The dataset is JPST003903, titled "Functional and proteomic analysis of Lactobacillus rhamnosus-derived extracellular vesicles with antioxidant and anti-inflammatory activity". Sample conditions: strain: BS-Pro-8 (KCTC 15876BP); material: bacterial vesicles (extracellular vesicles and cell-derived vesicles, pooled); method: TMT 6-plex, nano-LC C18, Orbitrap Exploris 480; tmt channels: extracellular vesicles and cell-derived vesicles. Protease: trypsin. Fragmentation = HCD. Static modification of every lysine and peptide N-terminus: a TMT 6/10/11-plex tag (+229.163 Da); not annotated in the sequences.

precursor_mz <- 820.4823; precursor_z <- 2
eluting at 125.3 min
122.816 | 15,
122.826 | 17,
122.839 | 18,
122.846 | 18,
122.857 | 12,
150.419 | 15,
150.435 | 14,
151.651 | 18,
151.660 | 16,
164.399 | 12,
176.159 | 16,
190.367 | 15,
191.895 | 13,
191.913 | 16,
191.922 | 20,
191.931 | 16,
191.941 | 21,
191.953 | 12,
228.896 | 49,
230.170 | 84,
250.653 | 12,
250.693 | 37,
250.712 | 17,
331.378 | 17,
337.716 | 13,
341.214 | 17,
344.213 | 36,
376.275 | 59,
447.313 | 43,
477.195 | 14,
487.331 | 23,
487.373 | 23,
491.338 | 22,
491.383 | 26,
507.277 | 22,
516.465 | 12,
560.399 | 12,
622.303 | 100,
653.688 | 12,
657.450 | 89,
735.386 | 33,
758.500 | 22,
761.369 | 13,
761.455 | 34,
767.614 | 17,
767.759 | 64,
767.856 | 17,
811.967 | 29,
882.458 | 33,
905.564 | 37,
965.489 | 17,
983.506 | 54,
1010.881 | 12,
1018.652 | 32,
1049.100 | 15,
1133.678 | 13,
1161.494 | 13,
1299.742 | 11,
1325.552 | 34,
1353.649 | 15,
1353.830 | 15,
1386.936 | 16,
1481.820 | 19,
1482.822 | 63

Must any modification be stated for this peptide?
None.

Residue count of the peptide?
10 residues in total.

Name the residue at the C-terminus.
Lysine, written K.

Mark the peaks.
376.275  y1 +K
447.313  y2 +A
560.399  y3 +I
657.450  y4 +P
758.500  y5 +T
905.564  y6 +F
1018.652  y7 +I
1133.678  y8 +D
344.213  b1 +N
507.277  b2 +Y
622.303  b3 +D
735.386  b4 +I
882.458  b5 +F
983.506  b6 +T
965.489  b6-H2O
811.967  prec-NH3++
230.170  cleaved tag

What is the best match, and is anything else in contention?
NYDIFTPIAK [99%]